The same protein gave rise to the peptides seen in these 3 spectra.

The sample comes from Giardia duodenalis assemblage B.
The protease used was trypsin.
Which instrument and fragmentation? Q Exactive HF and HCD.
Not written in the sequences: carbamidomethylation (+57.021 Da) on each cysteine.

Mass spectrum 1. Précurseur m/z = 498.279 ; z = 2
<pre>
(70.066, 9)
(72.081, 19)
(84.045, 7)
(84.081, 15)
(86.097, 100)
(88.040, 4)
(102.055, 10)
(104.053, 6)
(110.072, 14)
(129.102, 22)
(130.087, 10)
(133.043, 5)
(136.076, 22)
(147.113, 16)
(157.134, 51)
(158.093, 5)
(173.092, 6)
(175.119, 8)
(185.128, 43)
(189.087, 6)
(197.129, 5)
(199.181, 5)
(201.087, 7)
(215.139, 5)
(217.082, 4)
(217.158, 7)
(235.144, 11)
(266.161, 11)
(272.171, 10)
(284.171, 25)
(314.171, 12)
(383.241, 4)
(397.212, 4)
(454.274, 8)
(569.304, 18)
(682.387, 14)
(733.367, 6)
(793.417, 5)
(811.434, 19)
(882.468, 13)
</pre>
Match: LAEIDAVHK
Estimated confidence: 99%
Ions assigned: 72.081 [imm V] | 84.045 [imm E-H2O] | 84.081 [imm K-NH3] | 86.097 [imm L/I] | 88.040 [imm D] | 102.055 [imm E] | 110.072 [imm H] | 129.102 [y1-H2O] | 130.087 [y1-NH3] | 147.113 [y1] | 157.134 [a2] | 173.092 [int. AE-CO] | 185.128 [b2] | 201.087 [int. AE] | 266.161 [y2-H2O] | 284.171 [y2] | 314.171 [b3] | 383.241 [y3] | 397.212 [y7-H2O^2] | 454.274 [y4] | 569.304 [y5] | 682.387 [y6] | 793.417 [y7-H2O] | 811.434 [y7] | 882.468 [y8]

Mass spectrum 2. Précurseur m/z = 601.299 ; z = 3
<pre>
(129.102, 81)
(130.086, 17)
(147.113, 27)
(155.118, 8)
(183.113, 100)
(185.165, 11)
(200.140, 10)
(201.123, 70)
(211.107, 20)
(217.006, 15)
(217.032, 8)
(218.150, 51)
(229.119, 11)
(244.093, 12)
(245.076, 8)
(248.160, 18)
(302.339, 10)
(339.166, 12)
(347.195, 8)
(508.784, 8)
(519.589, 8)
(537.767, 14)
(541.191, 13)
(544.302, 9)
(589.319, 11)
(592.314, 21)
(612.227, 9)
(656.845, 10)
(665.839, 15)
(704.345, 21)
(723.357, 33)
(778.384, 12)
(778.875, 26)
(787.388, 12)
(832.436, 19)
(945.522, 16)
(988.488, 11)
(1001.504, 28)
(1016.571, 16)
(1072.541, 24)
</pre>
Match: EVQDENAALKDELEAK
Estimated confidence: 99%
Ions assigned: 129.102 [y1-H2O] | 130.086 [y1-NH3] | 147.113 [y1] | 200.140 [y2-H2O] | 201.123 [a2] | 211.107 [b2-H2O] | 218.150 [y2] | 229.119 [b2] | 244.093 [int. QD] | 245.076 [int. DE] | 339.166 [b3-H2O] | 347.195 [y3] | 508.784 [y9^2] | 544.302 [y10^2] | 589.319 [y5] | 592.314 [y11-H2O^2] | 656.845 [y12-H2O^2] | 665.839 [y12^2] | 704.345 [y6] | 723.357 [y13^2] | 778.384 [y14-H2O^2] | 778.875 [y14-NH3^2] | 787.388 [y14^2] | 832.436 [y7] | 945.522 [y8] | 1016.571 [y9]

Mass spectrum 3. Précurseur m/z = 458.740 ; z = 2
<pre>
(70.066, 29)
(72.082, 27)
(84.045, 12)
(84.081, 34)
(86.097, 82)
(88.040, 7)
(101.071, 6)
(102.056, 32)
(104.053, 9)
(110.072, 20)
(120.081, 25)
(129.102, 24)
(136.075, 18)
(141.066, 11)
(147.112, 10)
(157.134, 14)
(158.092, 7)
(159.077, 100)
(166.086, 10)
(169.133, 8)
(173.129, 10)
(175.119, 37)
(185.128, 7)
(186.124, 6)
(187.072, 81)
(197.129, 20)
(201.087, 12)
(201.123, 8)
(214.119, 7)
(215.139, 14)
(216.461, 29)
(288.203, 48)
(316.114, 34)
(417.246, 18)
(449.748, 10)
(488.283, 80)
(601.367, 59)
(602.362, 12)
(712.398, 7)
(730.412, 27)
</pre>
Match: DAEIAELR
Estimated confidence: 99%
Ions assigned: 84.045 [imm E-H2O] | 86.097 [imm L/I] | 88.040 [a1] | 102.056 [imm E] | 157.134 [int. IA-CO] | 158.092 [y1-NH3] | 159.077 [a2] | 175.119 [y1] | 185.128 [int. IA] | 187.072 [b2] | 201.087 [int. AE] | 288.203 [y2] | 316.114 [b3] | 417.246 [y3] | 488.283 [y4] | 601.367 [y5] | 712.398 [y6-H2O] | 730.412 [y6]

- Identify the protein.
  Axoneme-associated protein GASP-180 (QR46_0643, A0A132NZ22).